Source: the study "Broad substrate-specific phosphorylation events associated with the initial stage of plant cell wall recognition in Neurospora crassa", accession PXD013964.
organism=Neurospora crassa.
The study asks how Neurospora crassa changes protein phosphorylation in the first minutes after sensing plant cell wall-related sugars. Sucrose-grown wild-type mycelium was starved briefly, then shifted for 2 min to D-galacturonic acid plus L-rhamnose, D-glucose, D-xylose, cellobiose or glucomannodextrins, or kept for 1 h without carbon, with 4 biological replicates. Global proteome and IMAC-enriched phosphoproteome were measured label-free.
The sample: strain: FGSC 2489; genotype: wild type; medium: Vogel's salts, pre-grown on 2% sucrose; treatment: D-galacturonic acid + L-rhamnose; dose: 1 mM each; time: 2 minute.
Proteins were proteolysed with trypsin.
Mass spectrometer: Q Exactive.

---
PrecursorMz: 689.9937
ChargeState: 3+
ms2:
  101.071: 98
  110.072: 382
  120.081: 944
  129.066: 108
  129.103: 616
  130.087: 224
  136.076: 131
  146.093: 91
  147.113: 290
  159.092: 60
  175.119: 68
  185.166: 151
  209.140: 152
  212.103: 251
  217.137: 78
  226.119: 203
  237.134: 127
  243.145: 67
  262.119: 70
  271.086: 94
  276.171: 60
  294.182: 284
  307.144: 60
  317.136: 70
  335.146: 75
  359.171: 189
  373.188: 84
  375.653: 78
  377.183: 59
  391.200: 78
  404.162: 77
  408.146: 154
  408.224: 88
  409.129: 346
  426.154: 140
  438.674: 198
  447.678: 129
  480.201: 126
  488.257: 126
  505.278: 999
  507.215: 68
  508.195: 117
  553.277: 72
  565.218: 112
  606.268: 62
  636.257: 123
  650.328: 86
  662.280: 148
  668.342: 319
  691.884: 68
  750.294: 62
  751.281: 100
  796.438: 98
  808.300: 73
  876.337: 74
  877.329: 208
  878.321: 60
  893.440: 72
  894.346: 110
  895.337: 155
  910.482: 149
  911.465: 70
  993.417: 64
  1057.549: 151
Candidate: QC[Carbamidomethyl]HVGADGSVFNKYPNFK
Chance of being right: 99%
Formula: C92H134N26O27S | Monoisotopic mass: 2066.9632 Da | Mass error: -1.9 ppm | Share of listed intensity explained: 78% | Cleavages seen: 9 of 17 | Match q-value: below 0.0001 | Source protein: Phosphotransferase (emp-1, V5IP98) | Residues whose order the peaks leave open: Q1-H3, V4-V10
Ions assigned: 147.113 y1; 294.182 y2; 408.224 y3; 505.278 y4; 668.342 y5; 796.438 y6; 910.482 y7; 1057.549 y8; 426.154 b3; 129.103 y1-H2O; 130.087 y1-NH3; 276.171 y2-H2O; 391.200 y3-NH3; 271.086 b2-H2O; 408.146 b3-H2O; 409.129 b3-NH3; 507.215 b4-H2O; 508.195 b4-NH3; 565.218 b5-NH3; 636.257 b6-NH3; 750.294 b7-H2O; 751.281 b7-NH3; 375.653 b7-H2O^2; 808.300 b8-NH3; 404.162 b8-H2O^2; 894.346 b9-H2O; 895.337 b9-NH3; 447.678 b9-H2O^2; 993.417 b10-H2O; 101.071 a1; 129.066 int(GA); 209.140 int(HV-CO); 212.103 int(PN); 237.134 int(HV); 243.145 int(NK); 262.119 int(FN); 359.171 int(PNF); 553.277 int(FNKY); 110.072 immonium H; 120.081 immonium F; 136.076 immonium Y